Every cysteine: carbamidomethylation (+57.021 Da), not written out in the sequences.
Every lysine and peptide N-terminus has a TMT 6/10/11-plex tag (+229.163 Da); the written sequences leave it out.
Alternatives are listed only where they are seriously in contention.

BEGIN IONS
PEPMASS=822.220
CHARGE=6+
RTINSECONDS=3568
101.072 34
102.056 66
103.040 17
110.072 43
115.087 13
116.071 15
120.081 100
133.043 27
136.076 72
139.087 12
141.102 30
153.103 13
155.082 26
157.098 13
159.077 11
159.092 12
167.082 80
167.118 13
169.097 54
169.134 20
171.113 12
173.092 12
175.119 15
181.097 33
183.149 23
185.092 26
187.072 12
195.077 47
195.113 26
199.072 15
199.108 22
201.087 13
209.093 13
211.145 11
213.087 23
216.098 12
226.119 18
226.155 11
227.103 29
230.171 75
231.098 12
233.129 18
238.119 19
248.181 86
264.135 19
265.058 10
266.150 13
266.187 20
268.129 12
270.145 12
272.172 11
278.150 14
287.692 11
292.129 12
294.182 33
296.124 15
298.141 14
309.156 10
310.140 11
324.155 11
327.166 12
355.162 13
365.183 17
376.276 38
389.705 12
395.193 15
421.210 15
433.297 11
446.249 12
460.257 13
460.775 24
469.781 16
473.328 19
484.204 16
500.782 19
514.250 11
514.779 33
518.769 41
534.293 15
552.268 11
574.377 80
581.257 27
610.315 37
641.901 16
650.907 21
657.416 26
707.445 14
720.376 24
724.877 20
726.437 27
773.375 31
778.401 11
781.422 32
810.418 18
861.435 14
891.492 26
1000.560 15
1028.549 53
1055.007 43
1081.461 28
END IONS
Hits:
1. EGGHPALHPPPELCSQGDPPVPS(+79.97)PPPDLESYFT(+79.97)PPST(+79.97)PTK (confidence 40%)
2. EGGHPALHPPPELCSQGDPPVPS(+79.97)PPPDLES(+79.97)YFTPPST(+79.97)PTK (confidence 20%)
3. EGGHPALHPPPELCSQGDPPVPSPPPDLES(+79.97)YFT(+79.97)PPST(+79.97)PTK (confidence 10%)
4. EGGHPALHPPPELCSQGDPPVPS(+79.97)PPPDLESY(+79.97)FTPPST(+79.97)PTK (confidence 5%)
Same sequence; the site is what is uncertain.
What each peak is for the first candidate: 101.072: imm. Q; 102.056: imm. E; 110.072: imm. H; 120.081: imm. F; 133.043: imm. C(cam); 136.076: imm. Y; 230.171: whole tag; 287.692: y3++; 294.182: int. PPV; 310.140: int. DPP; 324.155: int. PPE; 376.276: y1; 389.705: b6++; 421.210: int. PPPE; 446.249: b7++; 469.781: y7-H3PO4++; 514.779: b8++; 518.769: y7++; 534.293: int. PPPEL; 552.268: int. PPDLE; 574.377: y3; 610.315: b4; 657.416: y4-H3PO4; 724.877: b12++; 778.401: b6; 781.422: b13++; 861.435: b14++; 891.492: b7; 1000.560: a8; 1028.549: b8; 1055.007: b18++

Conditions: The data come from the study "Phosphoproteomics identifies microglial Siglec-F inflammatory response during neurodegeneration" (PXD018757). The sample material stems from Mus musculus. Experimental condition: method: TMT labelled, phosphopeptide enrichment, LC-MS/MS. Digestion of the proteins employed trypsin. Precursor fragmentation: HCD.